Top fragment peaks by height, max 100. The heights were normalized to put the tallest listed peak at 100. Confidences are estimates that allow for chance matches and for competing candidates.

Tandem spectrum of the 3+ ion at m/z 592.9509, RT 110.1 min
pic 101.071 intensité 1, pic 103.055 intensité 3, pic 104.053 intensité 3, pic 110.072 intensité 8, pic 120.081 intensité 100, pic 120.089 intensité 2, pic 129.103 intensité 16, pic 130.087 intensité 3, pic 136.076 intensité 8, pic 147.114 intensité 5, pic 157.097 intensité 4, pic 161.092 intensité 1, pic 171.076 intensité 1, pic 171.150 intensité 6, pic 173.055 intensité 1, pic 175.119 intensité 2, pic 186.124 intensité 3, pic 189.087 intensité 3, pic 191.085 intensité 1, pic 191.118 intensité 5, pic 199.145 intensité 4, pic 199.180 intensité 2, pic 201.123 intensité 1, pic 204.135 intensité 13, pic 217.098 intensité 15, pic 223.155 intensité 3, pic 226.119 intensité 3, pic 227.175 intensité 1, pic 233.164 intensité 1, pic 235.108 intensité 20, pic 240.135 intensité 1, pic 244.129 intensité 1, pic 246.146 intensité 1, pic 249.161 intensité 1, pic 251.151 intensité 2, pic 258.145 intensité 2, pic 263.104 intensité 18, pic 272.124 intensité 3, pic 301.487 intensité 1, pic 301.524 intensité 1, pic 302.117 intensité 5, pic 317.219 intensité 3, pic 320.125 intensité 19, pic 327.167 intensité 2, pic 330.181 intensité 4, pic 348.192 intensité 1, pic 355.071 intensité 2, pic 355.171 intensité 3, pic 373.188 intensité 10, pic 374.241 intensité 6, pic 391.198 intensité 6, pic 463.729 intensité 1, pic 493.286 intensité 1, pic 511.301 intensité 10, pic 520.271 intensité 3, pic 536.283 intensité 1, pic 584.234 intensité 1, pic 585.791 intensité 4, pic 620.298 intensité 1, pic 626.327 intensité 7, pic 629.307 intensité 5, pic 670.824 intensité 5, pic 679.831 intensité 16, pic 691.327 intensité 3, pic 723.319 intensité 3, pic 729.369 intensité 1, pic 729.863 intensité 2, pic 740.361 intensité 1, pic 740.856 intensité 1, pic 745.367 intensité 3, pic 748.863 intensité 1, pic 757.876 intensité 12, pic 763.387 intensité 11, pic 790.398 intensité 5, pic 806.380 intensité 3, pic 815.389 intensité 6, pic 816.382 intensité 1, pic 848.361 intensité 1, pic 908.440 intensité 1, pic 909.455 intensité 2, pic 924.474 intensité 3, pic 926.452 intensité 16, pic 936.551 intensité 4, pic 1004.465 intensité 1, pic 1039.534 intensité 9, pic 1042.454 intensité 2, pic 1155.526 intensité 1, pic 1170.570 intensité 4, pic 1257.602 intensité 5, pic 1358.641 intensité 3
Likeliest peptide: FDGVTSMLYHDHGIGK
Match confidence: 99%
PTMs: none
Theoretical neutral mass: 1775.8301 Da
Error: +0.4 ppm
Bond coverage: 15 of 15
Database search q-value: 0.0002
Protein: 1,4-alpha-glucan branching enzyme (GBE1, A0A8V0XZG0)
Protein positions: 342-357
Order taken from the database: none
Annotation: y1 (147.114); y2 (204.135); y3 (317.219); y4 (374.241); y5 (511.301); y6 (626.327); y7 (763.387); y8 (926.452); y8 2+ (463.729); y9 (1039.534); y9 2+ (520.271); y10 (1170.570); y10 2+ (585.791); y11 (1257.602); y11 2+ (629.307); y12 2+ (679.831); y13 2+ (729.369); y14 2+ (757.876); y15 2+ (815.389); b2 (263.104); b3 (320.125); y1-H2O (129.103); y1-NH3 (130.087); y2-H2O (186.124); y7-H2O 2+ (373.188); y8-H2O (908.440); y11-H2O 2+ (620.298); y12-H2O 2+ (670.824); y15-H2O 2+ (806.380); b3-H2O (302.117); a2 (235.108); internal GV (157.097); internal TS-CO (161.092); internal TS-H2O (171.076); internal DG (173.055); internal TS (189.087); internal VT (201.123); internal GVT-H2O (240.135); internal GVT (258.145); internal DGV (272.124); imm. M (104.053); imm. H (110.072); imm. F (120.081); imm. Y (136.076)

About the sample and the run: Sample details: organism: Gallus gallus; fraction: high-pH fraction 7. The peptides result from digestion with trypsin. Spectra were acquired by HCD fragmentation; the instrument was Q Exactive.